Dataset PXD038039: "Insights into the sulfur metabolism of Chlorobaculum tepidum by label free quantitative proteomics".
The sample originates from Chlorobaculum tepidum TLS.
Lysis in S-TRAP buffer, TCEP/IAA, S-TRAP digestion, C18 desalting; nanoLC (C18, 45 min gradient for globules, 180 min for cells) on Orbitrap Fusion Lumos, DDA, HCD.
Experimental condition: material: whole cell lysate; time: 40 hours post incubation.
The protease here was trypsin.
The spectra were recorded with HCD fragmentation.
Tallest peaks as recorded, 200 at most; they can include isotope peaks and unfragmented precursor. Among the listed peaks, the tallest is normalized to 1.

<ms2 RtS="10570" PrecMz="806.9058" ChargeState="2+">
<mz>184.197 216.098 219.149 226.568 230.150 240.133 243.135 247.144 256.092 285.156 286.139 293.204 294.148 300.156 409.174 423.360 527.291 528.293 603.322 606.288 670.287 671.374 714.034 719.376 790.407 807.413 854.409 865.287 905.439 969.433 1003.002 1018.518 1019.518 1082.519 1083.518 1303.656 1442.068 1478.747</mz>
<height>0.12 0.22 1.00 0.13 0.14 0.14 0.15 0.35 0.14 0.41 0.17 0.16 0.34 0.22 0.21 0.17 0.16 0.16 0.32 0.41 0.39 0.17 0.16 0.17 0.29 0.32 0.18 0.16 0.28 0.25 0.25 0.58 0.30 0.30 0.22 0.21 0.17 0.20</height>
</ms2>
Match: FVNGILDAIFNDM(ox)K
Chance of being right: 99%
PTMs: oxidation on M13
Chemical formula: C73H113N17O22S
Theoretical neutral mass: 1611.7967 Da
Precursor mass error: +0.2 ppm
Matched intensity: 62%
Protein's organism: Chlorobaculum tepidum
Matched peaks: a2 at 219.149 | y9-CH4SO at 1018.518 | internal NGI at 285.156 | y5-CH4SO at 606.288 | y5 at 670.287 | b2 at 247.144 | y2 at 294.148 | y9 at 1082.519 | y9-CH4SO isotope at 1019.518 | y7-CH4SO at 790.407 | y8-CH4SO at 905.439 | y8 at 969.433 | y9 isotope at 1083.518 | internal LDA at 300.156 | y3 at 409.174 | y7 at 854.409 | y6-CH4SO at 719.376 | y2-CH4SO at 230.150